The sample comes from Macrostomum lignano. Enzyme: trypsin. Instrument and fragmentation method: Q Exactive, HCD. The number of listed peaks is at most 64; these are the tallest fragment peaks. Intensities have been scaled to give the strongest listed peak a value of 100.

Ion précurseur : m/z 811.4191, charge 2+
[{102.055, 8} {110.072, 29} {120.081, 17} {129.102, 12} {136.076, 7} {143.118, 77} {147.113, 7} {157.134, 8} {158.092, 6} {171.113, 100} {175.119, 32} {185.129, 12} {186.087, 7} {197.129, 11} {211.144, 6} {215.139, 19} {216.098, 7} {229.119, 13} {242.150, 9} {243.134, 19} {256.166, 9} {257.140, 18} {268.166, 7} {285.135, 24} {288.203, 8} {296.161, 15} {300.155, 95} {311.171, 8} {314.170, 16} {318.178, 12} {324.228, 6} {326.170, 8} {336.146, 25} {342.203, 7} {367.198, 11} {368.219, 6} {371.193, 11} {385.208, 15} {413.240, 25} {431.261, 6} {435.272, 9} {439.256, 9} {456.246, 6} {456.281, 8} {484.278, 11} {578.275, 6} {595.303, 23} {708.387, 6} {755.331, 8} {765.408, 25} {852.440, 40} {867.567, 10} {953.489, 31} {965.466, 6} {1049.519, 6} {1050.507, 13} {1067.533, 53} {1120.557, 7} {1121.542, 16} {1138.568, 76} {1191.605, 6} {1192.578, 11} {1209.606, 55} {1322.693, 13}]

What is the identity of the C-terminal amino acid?
Arginine (R)

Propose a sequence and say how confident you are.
{"AVELAANTSGIC(cam)FIR": 0.90}

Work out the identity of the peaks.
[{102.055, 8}[immonium E] {110.072, 29}[n/a] {120.081, 17}[immonium F] {129.102, 12}[n/a] {136.076, 7}[n/a] {143.118, 77}[a2+] {147.113, 7}[n/a] {157.134, 8}[LA-CO internal] {158.092, 6}[y1-NH3+] {171.113, 100}[b2+] {175.119, 32}[y1+] {185.129, 12}[LA internal] {186.087, 7}[AN internal] {197.129, 11}[n/a] {211.144, 6}[n/a] {215.139, 19}[EL-CO internal] {216.098, 7}[NT internal] {229.119, 13}[VE internal] {242.150, 9}[n/a] {243.134, 19}[EL internal] {256.166, 9}[LAA internal] {257.140, 18}[n/a] {268.166, 7}[n/a] {285.135, 24}[n/a] {288.203, 8}[y2+] {296.161, 15}[ELA-H2O internal] {300.155, 95}[b3+] {311.171, 8}[n/a] {314.170, 16}[ELA internal] {318.178, 12}[n/a] {324.228, 6}[n/a] {326.170, 8}[n/a] {336.146, 25}[n/a] {342.203, 7}[VEL internal] {367.198, 11}[n/a] {368.219, 6}[n/a] {371.193, 11}[n/a] {385.208, 15}[ELAA internal] {413.240, 25}[b4+] {431.261, 6}[n/a] {435.272, 9}[y3+] {439.256, 9}[n/a] {456.246, 6}[n/a] {456.281, 8}[a5+] {484.278, 11}[b5+] {578.275, 6}[y4-NH3+] {595.303, 23}[y4+] {708.387, 6}[y5+] {755.331, 8}[n/a] {765.408, 25}[y6+] {852.440, 40}[y7+] {867.567, 10}[n/a] {953.489, 31}[y8+] {965.466, 6}[n/a] {1049.519, 6}[y9-H2O+] {1050.507, 13}[y9-NH3+] {1067.533, 53}[y9+] {1120.557, 7}[y10-H2O+] {1121.542, 16}[y10-NH3+] {1138.568, 76}[y10+] {1191.605, 6}[y11-H2O+] {1192.578, 11}[y11-NH3+] {1209.606, 55}[y11+] {1322.693, 13}[y12+]]